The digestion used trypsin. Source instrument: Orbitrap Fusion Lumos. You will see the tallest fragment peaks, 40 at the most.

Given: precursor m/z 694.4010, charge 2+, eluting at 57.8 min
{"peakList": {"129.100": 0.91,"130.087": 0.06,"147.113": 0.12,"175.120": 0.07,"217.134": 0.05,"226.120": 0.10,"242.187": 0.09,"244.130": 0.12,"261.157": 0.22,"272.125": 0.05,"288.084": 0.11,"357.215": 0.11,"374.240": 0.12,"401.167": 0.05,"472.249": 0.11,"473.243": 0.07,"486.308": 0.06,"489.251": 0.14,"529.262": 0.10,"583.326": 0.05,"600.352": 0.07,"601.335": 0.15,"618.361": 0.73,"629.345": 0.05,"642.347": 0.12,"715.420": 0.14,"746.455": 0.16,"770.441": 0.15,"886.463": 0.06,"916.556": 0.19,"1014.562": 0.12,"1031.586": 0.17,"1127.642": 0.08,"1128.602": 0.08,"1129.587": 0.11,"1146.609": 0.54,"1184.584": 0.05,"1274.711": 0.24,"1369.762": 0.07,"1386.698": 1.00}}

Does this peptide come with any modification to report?
No, none.

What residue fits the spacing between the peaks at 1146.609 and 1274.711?
Gap 128.102: lysine (K), residue mass 128.095.

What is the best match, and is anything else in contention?
LKDDGLKPFLNK, 0.99

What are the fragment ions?
m/z 147.11: y1
m/z 261.16: y2
m/z 374.24: y3
m/z 618.36: y5
m/z 746.46: y6
m/z 916.56: y8
m/z 1031.59: y9
m/z 1146.61: y10
m/z 1274.71: y11
m/z 242.19: b2
m/z 357.22: b3
m/z 529.26: b5
m/z 642.35: b6
m/z 770.44: b7
m/z 1014.56: b9
m/z 1127.64: b10
m/z 130.09: y1-NH3
m/z 244.13: y2-NH3
m/z 601.34: y5-NH3
m/z 1128.60: y10-H2O
m/z 1129.59: y10-NH3
m/z 629.35: y11-NH3^2
m/z 288.08: int DDG
m/z 401.17: int DDGL
m/z 486.31: int LKPF